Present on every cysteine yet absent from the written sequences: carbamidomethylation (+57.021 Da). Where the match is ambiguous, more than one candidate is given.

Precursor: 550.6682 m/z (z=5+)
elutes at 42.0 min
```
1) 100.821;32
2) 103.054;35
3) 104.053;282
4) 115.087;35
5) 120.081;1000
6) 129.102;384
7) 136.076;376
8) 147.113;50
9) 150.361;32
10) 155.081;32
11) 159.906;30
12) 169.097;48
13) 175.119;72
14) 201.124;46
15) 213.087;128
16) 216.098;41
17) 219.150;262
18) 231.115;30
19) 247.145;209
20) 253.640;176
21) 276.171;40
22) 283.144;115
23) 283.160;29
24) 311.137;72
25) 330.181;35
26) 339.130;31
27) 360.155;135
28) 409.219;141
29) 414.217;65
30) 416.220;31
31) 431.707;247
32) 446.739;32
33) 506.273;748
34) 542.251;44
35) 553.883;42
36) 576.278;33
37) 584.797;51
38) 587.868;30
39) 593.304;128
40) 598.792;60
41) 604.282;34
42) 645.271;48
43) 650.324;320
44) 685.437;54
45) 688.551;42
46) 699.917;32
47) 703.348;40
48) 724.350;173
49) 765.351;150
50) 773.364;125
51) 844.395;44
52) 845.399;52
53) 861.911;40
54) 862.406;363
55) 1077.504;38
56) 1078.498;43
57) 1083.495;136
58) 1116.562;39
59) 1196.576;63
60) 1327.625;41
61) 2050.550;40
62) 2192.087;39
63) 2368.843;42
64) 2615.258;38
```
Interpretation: YFKPGMPFDLMVFVTNPDGSPAYR
Reliability: firm, 99%
Other possibilities: nothing close
Mods: none
Elemental formula: C129H185N29O34S2
Calculated monoisotopic mass: 2748.3080 Da
Mass error: -1.2 ppm
Intensity explained: 80%
Bonds covered: 13 of 23
From protein: Complement C3 (C3, P01024)
Residues: 363-386
Labelled peaks:
175.12	y1
409.22	y3
506.27	y4
253.64	y4^2
650.32	y6
765.35	y7
862.41	y8
431.71	y8^2
1077.50	y10
311.14	b2
593.30	b5
724.35	b6
1083.50	b9
542.25	b9^2
1196.58	b10
598.79	b10^2
1327.63	b11
844.40	y8-18
703.35	y13-17^2
576.28	b5-17
283.14	a2
155.08	int PG
169.10	int PA
201.12	int VT
213.09	int PD
216.10	int TN
219.15	int VF-28
231.12	int MV
247.15	int VF
276.17	int FK
360.16	int PFD
414.22	int KPGM
604.28	int PFDLM
645.27	int PGMPFD
104.05	Imm-M
120.08	Imm-F
136.08	Imm-Y

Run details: Sampled organism(s): Homo sapiens. Recorded for this sample: material: blood plasma; clinical group: obesity; extract: undepleted plasma digest. Protease: trypsin. The method of fragmentation was HCD.